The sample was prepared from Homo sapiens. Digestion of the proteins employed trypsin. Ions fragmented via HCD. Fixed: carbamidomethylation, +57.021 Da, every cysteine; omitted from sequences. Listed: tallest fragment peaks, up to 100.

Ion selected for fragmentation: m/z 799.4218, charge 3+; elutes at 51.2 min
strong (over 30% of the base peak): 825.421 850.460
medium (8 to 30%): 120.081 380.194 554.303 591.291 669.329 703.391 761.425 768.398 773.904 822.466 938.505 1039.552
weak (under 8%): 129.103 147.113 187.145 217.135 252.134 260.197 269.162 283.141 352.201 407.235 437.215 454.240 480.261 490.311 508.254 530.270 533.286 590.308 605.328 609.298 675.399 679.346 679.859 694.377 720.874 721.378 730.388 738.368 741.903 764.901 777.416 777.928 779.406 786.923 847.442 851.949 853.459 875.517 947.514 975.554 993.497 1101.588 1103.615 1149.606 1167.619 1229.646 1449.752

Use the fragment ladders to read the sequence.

The precursor is at m/z 799.4218, its charge is 3+, and its neutral mass is 2395.244 Da.

Stepping through the y ions from the C-terminus, beginning from water plus a proton (19.018):
y1 147.113: +128.095 = K
y2 260.197: +113.084 = L/I
y3 407.235: +147.038 = M(+15.99)
y4 554.303: +147.068 = F
y5 669.329: +115.026 = D
y6 768.398: +99.069 = V
y7 825.421: +57.023 = G
y8 938.505: +113.084 = L/I
y9 1039.552: +101.047 = T
y 1167.619: +128.067 = maybe Q, or A + G; order not shown
y 1449.752: +282.133 = an unresolved gap
Difference between MH+ and the last y ion: 946.50 = an unresolved gap

The b series goes from the N-terminus, and its starting value is a proton (1.007):
b 533.286: +532.279 = an unresolved gap
b 590.308: +57.022 = G
b 703.391: +113.083 = L/I
b 850.460: +147.069 = F
b 947.514: +97.054 = P
b 1101.588: +154.074 = maybe G + P; order not shown
b 1229.646: +128.058 = Q

Putting the steps together: <532.279>GLFP<154.074>Q<128.067>TLGVDFM(+15.99)LK. This is not a full sequence. I and L are not distinguished.

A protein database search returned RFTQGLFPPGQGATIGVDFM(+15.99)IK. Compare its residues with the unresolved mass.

The gap of 532.279 is RFTQ, calculated 532.276.
The gap of 154.074 is PG, calculated 154.074.
The gap of 128.067 is GA, calculated 128.059.
Calculated mass 2395.236 Da; observed 2395.244 Da.

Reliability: almost certain, 99%
Fragment assignments: 120.081 -> immonium F, 129.103 -> y1-H2O, 147.113 -> y1, 252.134 -> internal PPG, 260.197 -> y2, 283.141 -> internal PGQ, 352.201 -> b6++, 380.194 -> internal PPGQ, 407.235 -> y3, 437.215 -> internal PPGQG, 508.254 -> internal PPGQGA, 533.286 -> b4, 554.303 -> y4, 590.308 -> b5, 605.328 -> y5-CH4SO, 669.329 -> y5, 675.399 -> a6, 703.391 -> b6, 720.874 -> b14-H2O++, 721.378 -> b14-H2O++ 13C, 741.903 -> y15-CH4SO++, 761.425 -> y7-CH4SO, 764.901 -> y15-H2O++, 768.398 -> y6, 773.904 -> y15++, 777.416 -> b15-H2O++, 822.466 -> a7, 825.421 -> y7, 847.442 -> y16++, 850.460 -> b7, 938.505 -> y8, 947.514 -> b8, 975.554 -> y9-CH4SO, 1039.552 -> y9, 1101.588 -> b10, 1103.615 -> y11-CH4SO, 1149.606 -> y11-H2O, 1167.619 -> y11, 1229.646 -> b11, 1449.752 -> y14